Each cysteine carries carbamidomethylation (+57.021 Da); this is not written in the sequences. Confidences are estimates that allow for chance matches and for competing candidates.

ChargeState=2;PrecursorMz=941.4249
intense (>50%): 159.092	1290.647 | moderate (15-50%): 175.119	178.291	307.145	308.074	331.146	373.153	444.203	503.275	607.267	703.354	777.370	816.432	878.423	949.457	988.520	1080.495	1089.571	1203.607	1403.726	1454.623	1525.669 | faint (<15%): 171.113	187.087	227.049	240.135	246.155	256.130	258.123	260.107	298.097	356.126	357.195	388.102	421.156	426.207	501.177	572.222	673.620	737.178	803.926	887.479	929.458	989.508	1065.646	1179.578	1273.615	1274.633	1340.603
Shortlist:
  GLWADCVMATGLYHCK | 0.99
Monoisotopic mass: 1880.8372 Da
Matched intensity: 39%
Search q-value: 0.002
Annotated peaks:
imm. W 159.092
b2 171.113
y2 307.145
b3 357.195
internal-WAD 373.153
y3 444.203
y4 607.267
y6 777.370
y7 878.423
y8 949.457
y9 1080.495
y10 1179.578
y12 1454.623
y13 1525.669

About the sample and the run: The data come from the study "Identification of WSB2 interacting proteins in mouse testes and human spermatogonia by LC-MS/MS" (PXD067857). The study's record names Homo sapiens and Mus musculus. Sample details: material: testis lysate; treatment: control IgG pull-down. Proteins were subjected to digestion with trypsin. The data come from Orbitrap Fusion Lumos. Where isotope peaks gave a fragment's charge, it was converted to its singly charged m/z.